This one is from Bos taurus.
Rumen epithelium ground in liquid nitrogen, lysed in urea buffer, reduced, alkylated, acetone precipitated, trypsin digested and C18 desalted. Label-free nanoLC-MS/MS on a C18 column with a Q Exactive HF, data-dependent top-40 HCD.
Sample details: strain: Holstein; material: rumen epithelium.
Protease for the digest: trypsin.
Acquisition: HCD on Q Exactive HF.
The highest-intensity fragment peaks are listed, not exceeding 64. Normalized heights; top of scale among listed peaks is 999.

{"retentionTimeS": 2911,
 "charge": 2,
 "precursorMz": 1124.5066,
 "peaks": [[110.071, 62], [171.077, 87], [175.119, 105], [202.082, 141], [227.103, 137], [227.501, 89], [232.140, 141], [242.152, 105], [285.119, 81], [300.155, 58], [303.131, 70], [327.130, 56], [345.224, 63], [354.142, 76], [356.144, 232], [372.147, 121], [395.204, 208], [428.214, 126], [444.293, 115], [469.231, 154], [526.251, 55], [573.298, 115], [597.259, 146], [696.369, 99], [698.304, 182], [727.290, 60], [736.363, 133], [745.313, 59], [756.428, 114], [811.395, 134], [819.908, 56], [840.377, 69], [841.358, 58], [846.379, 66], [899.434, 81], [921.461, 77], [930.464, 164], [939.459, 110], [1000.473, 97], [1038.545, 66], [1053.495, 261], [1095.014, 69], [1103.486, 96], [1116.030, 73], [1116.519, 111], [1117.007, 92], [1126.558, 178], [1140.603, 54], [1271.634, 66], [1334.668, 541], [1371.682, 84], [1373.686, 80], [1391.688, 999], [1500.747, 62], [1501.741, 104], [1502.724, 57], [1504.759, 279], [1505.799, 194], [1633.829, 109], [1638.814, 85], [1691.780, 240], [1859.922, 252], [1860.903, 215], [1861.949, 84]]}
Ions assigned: 175.119 (y1); 232.140 (y2); 345.224 (y3); 444.293 (y4); 696.369 (y6); 1038.545 (y9); 1371.682 (y12); 727.290 (b12++); 110.071 (immonium H)
Candidate: VTSYC[Carbamidomethyl]HETMTGWVHDVLGR
P(correct): 90%
Calculated monoisotopic mass: 2247.0201 Da
Precursor mass error: -9.5 ppm
Cleavages seen: 8 of 18
Precursor neutral mass: 2246.999 Da
Likely co-fragmented peptide: SNTSPEELGPLANQLTSDYGR [z=2] - 202.082 (b2); 303.131 (b3); 395.204 (y3); 597.259 (y5); 698.304 (y6); 811.395 (y7); 1053.495 (y9); 1334.668 (y12); 1391.688 (y13); 1859.922 (y17)